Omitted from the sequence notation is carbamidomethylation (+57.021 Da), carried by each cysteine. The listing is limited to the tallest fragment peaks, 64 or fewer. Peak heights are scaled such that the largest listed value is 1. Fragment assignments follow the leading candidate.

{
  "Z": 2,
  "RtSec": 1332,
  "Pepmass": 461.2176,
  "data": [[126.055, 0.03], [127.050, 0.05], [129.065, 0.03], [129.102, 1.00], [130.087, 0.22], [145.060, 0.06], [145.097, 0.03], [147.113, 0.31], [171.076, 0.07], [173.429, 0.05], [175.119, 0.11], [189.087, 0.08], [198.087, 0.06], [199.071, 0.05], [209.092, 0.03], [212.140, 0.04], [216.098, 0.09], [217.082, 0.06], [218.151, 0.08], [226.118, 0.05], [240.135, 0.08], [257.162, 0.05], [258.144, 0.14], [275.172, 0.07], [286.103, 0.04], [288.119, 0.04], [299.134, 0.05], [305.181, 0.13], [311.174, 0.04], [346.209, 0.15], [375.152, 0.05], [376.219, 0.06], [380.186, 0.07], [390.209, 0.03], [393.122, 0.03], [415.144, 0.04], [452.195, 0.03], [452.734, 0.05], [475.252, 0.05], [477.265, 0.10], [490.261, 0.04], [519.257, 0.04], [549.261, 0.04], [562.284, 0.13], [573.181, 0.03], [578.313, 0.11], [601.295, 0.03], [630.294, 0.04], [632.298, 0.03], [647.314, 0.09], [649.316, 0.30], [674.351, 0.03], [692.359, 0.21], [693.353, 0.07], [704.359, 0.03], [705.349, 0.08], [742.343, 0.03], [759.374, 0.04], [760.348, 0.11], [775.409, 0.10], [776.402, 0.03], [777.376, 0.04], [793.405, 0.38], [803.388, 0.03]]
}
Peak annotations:
| m/z | ion |
|---|---|
| 147.113 | y(1) +K |
| 275.172 | y(2) +Q |
| 346.209 | y(3) +A |
| 475.252 | y(4) +E |
| 562.284 | y(5) +S |
| 649.316 | y(6) +S |
| 777.376 | y(7) +Q |
| 145.060 | b(2) +GS |
| 129.102 | y(1)-H2O |
| 130.087 | y(1)-NH3 |
| 257.162 | y(2)-H2O |
| 258.144 | y(2)-NH3 |
| 760.348 | y(7)-NH3 |
| 380.186 | y(7)-H2O^2+ |
| 127.050 | b(2)-H2O |
| 288.119 | int. SEA |
| 375.152 | int. SSEA |
Candidate sequences:
1. GSQSSEAQK (99%)
Modifications: none
Calculated monoisotopic mass: 920.4199 Da
Error: +0.8 ppm
Explained intensity: 48%
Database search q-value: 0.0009
Taxon: Homo sapiens

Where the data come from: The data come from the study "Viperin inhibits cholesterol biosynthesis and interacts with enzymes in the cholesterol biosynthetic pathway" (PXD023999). Source species: Homo sapiens. HEK293T lysates immunoprecipitated with anti-FLAG M2 magnetic beads; on-bead reduction, chloroacetamide alkylation and trypsin digestion; C18 desalting; nano-LC on a 50 cm PepMap C18 column over 180 min; Orbitrap Fusion, data-dependent CID, Top speed. The sample: strain: HEK293T; material: cells; genotype: 3x-FLAG-viperin overexpression; treatment: anti-FLAG pull-down; extract: anti-FLAG immunoprecipitation. Protease used: trypsin. The mass spectrometer used was Orbitrap Fusion, with HCD as the fragmentation method.